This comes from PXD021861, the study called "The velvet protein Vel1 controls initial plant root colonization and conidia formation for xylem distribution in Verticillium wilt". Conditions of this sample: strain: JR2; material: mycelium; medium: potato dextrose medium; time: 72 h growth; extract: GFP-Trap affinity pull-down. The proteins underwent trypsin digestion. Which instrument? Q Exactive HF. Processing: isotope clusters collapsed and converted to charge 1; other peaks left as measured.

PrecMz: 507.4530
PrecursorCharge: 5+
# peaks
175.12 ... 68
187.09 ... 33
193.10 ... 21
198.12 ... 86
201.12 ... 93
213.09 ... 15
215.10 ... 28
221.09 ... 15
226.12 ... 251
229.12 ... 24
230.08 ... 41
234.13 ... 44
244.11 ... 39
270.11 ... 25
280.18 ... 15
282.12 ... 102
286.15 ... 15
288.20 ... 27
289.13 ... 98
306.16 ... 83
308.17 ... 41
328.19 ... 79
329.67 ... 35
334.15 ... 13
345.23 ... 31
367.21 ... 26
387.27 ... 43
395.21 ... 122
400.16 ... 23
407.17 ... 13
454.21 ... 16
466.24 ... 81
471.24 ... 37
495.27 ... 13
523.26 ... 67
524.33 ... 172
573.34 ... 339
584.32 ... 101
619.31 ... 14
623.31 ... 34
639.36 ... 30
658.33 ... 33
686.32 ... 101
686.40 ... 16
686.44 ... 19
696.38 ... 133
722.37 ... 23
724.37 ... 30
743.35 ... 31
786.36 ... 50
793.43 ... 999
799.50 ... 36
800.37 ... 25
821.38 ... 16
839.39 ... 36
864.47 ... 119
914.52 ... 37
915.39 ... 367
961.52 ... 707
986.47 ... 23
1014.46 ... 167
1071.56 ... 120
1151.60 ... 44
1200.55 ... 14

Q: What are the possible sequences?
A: SGHLAGYGGDVWFPQPAPGDHVLR
Estimated probability: 0.99

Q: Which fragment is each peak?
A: 175.12 = y1 | 288.20 = y2 | 387.27 = y3 | 524.33 = y4 | 639.36 = y5 | 696.38 = y6 | 793.43 = y7 | 864.47 = y8 | 961.52 = y9 | 282.12 = b3 | 466.24 = b5 | 523.26 = b6 | 743.35 = b8 | 800.37 = b9 | 915.39 = b10 | 1014.46 = b11 | 1200.55 = b12 | 495.27 = a6 | 986.47 = a11 | 193.10 = GY-CO internal | 198.12 = PQ-CO internal | 215.10 = DV internal | 221.09 = GY internal | 226.12 = PQ internal | 230.08 = GGD internal | 270.11 = PGD internal | 286.15 = VW internal | 306.16 = WF-CO internal | 308.17 = GHL internal | 334.15 = WF internal | 407.17 = PGDH internal

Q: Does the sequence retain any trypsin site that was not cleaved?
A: No, none.

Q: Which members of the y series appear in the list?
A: y1, y2, y3, y4, y5, y6, y7, y8 and y9.

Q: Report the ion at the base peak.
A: The ion at m/z 793.43 is y7, corresponding to the last 7 residues (PGDHVLR), charge 1+.

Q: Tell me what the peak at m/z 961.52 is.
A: m/z 961.52: y9, the last 9 residues (PAPGDHVLR), charge 1+.